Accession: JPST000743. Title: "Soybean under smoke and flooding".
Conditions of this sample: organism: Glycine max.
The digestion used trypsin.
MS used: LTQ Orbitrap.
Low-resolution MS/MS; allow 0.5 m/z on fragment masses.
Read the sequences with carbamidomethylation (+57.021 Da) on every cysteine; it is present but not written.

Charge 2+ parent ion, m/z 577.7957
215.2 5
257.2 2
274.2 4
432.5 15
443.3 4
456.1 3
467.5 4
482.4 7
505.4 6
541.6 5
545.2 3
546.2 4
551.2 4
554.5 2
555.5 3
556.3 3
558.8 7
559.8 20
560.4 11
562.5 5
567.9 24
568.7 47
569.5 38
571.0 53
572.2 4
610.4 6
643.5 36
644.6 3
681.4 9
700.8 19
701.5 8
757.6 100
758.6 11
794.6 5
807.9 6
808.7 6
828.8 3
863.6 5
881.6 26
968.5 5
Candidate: WSSLAQSFTK (secure, 99%)
PTMs: none | Molecular formula: C53H79N13O16 | Monoisotopic mass: 1153.5768 Da | Precursor error: +0.1 ppm | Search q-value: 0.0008 | Specificity: one end was not made by the enzyme | Stretches of unproven order: S7-K10
Fragment annotation:
274.2 → b2
432.5 → y8-18^2
482.4 → y4
545.2 → b5
568.7 → p-18^2
610.4 → y5
681.4 → y6
794.6 → y7
863.6 → y8-18
881.6 → y8
968.5 → y9